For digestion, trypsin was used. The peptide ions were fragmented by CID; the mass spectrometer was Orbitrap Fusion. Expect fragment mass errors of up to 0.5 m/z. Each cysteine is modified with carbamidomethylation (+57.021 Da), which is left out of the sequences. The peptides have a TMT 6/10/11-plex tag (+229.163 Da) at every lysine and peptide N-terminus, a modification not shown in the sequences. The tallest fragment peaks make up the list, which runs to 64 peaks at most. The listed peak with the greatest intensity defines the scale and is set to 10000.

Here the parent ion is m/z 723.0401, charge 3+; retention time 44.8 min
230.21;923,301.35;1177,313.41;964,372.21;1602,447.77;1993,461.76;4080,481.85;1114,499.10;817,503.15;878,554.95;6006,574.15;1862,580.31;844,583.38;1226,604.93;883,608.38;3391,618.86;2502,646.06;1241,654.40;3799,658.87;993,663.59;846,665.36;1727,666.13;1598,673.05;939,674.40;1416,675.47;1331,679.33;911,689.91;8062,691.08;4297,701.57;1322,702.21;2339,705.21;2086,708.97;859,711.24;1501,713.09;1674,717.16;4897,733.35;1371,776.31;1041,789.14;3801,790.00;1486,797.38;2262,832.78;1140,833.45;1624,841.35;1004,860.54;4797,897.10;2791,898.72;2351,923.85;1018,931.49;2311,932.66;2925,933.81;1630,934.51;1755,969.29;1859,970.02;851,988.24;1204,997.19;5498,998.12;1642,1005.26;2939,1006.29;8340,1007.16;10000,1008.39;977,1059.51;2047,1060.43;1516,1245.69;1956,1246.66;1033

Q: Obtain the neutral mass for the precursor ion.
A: 2166.098 Da, obtained as 3 × (m/z − 1.00728).

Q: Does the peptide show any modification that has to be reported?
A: No modification to report.

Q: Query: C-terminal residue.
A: R (arginine).

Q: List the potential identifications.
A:
1) AAPRPAEGEQAASQAQAER | 99%

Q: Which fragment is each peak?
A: b1+ (301.35), b4++ (313.41), b2+ (372.21), b7++ (461.76), y4+ (503.15), b9++ (554.95), y5+ (574.15), b4-NH3+ (608.38), b10++ (618.86), b11++ (654.40), b12++ (689.91), y6+ (702.21), prec-H2O+++ (717.16), b13++ (733.35), y7+ (789.14), y7+ M+1 (790.00), b14++ (797.38), b15++ (832.78), y8+ (860.54), b16++ (897.10), y17++ (898.72), y9+ (931.49), b17++ (932.66), b18++ (997.19), y10+ (1059.51), y10+ M+1 (1060.43), y12+ (1245.69), y12+ M+1 (1246.66)

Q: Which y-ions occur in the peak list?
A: y4, y5, y6, y7, y8, y9, y10, y12 and y17.